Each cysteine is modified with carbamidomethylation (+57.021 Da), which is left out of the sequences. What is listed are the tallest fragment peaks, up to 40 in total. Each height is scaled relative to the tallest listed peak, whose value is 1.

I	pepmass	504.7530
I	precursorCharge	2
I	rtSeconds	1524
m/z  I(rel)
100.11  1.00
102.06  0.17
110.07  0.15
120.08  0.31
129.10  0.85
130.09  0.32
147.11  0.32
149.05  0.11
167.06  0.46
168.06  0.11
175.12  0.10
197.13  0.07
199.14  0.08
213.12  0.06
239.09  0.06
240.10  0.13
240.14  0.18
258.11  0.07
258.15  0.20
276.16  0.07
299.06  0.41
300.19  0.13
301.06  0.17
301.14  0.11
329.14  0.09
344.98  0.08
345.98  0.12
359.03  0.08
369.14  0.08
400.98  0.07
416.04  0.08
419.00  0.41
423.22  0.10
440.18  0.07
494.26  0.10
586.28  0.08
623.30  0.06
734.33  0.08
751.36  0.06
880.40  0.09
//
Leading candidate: KEQEAFEK, 99%
Elemental formula: C44H69N11O16
Calculated monoisotopic mass: 1007.4924 Da
Matched intensity: 42%
Bond coverage: 7 of 7
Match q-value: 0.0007
Order taken from the database: none
What each peak is:
129.10: y1-H2O
147.11: y1
130.09: y1-NH3
120.08: immonium F
258.15: b2
240.14: b2-H2O
102.06: immonium E
494.26: y4
423.22: y3
880.40: y7
329.14: internal QEA
734.33: y6-NH3
586.28: b5
276.16: y2
623.30: y5
751.36: y6

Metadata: Derived from Arabidopsis thaliana. Enzyme used for proteolysis: trypsin. Fragmentation: HCD; instrument: Q Exactive Plus.